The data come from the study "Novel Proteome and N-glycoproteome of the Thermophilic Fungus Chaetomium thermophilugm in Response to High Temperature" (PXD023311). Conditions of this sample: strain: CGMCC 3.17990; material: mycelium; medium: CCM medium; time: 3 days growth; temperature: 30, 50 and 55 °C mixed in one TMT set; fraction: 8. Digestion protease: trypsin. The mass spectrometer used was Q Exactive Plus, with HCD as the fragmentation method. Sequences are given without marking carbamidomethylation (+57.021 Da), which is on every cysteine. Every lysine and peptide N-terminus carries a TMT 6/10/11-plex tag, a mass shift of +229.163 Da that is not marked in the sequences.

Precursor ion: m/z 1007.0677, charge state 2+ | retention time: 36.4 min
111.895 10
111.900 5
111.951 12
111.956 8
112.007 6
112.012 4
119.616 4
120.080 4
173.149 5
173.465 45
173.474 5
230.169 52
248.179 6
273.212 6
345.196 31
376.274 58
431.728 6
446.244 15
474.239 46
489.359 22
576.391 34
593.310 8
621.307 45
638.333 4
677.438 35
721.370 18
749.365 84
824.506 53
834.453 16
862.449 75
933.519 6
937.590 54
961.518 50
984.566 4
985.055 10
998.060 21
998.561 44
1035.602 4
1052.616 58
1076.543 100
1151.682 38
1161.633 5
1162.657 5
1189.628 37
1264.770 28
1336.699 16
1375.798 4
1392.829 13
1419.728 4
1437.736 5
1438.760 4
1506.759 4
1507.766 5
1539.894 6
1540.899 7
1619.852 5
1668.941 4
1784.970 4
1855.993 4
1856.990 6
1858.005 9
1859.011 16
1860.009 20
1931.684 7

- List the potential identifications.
  DEFQLVDIFTSLK
Match probability: 0.99
Runners-up: none found

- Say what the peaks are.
  F immonium (120.080), tag ion (230.169), b1 (345.196), y1 (376.274), a2 (446.244), b2 (474.239), y2 (489.359), y3 (576.391), a3 (593.310), b3 (621.307), y4 (677.438), a4 (721.370), b4 (749.365), y5 (824.506), a5 (834.453), b5 (862.449), a6 (933.519), y6 (937.590), b6 (961.518), precursor-H2O^2 (998.060), precursor-NH3^2 (998.561), y7 (1052.616), b7 (1076.543), y8 (1151.682), a8 (1161.633), b8 (1189.628), y9 (1264.770), b9 (1336.699), y10-NH3 (1375.798), y10 (1392.829), b10-H2O (1419.728), b10 (1437.736), b11-H2O (1506.759), b11-H2O M+1 (1507.766), y11 (1539.894), y11 M+1 (1540.899), b12-H2O (1619.852), y12 (1668.941)

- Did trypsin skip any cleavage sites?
  No.

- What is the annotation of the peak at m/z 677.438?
  m/z 677.438 represents y4, namely the last 4 residues (TSLK), charge 1+.

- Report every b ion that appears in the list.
  b1, b2, b3, b4, b5, b6, b7, b8, b9 and b10.